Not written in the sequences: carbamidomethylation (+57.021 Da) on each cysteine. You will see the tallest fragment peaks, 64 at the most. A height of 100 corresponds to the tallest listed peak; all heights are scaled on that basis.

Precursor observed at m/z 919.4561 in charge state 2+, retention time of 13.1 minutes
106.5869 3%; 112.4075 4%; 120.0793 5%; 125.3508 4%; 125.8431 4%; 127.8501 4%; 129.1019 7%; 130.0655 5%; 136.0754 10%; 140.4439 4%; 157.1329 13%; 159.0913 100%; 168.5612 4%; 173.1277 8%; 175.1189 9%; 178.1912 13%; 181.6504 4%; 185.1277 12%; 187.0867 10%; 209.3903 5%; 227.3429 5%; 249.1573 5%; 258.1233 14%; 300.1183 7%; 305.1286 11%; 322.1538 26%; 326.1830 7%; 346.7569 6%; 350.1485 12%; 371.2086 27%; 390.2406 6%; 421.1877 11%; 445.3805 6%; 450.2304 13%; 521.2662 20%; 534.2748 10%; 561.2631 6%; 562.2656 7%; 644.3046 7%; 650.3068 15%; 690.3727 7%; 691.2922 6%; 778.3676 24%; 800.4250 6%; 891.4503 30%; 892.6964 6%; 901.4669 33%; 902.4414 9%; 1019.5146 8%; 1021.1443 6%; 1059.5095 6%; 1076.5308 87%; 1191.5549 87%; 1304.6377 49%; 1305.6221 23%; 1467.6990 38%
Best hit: LAWYLDGQLQEASTSR (99%)
Modifications: none; Error: -1.6 ppm; Cleavages seen: 12 of 15; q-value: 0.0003; Order taken from the database: L1-A2, S13-S15
Fragment ions: W immonium = 159.0913; y11 = 1191.5549; y10 = 1076.5308; y12 = 1304.6377; y13 = 1467.6990; y8 = 891.4503; b3 = 371.2086; int. WY-CO = 322.1538; y7 = 778.3676; y5 = 521.2662; y6 = 650.3068; int. AW = 258.1233; a2 = 157.1329; y4 = 450.2304; int. WY = 350.1485; b2 = 185.1277; int. AWY = 421.1877; Y immonium = 136.0754; b4 = 534.2748; y1 = 175.1189; y9 = 1019.5146; y12-NH3^2 = 644.3046; y10-NH3 = 1059.5095

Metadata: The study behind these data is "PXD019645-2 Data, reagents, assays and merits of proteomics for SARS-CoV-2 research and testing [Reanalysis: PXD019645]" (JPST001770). Proteolysis: trypsin. Instrument = Orbitrap Fusion Lumos.